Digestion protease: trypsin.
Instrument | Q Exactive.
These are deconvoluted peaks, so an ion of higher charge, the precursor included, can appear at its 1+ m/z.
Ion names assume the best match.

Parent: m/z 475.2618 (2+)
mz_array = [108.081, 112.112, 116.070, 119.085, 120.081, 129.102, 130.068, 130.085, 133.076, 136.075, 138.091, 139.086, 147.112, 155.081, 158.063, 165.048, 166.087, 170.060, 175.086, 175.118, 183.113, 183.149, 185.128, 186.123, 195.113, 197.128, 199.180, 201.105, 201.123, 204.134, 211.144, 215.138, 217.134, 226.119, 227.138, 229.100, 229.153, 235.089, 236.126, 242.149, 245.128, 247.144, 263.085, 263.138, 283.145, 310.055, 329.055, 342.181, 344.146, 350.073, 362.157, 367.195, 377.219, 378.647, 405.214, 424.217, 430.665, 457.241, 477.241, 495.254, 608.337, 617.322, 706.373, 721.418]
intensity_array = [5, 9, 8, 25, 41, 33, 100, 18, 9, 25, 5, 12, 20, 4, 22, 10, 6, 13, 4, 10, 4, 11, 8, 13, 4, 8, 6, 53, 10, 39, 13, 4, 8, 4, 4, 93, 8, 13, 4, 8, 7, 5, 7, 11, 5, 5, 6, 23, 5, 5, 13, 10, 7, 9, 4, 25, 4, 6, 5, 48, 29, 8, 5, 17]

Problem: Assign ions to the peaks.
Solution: [(147.112, "y1 +K"), (204.134, "y2 +G"), (367.195, "y3 +Y"), (424.217, "y4 +G"), (495.254, "y5 +A"), (608.337, "y6 +I"), (721.418, "y7 +L"), (158.063, "b1 +[Delta:H(2)C(2)]-M"), (229.100, "b2 +A"), (342.181, "b3 +L"), (129.102, "y1-H2O"), (130.085, "y1-NH3"), (186.123, "y2-H2O"), (130.068, "a1"), (201.105, "a2"), (185.128, "int AL"), (242.149, "int IAG"), (405.214, "int IAGY"), (136.075, "immonium Y")]

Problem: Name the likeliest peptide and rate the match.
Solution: [Delta:H(2)C(2)]-MALIAGYGK
Confidence: fairly confident
Also possible: nothing close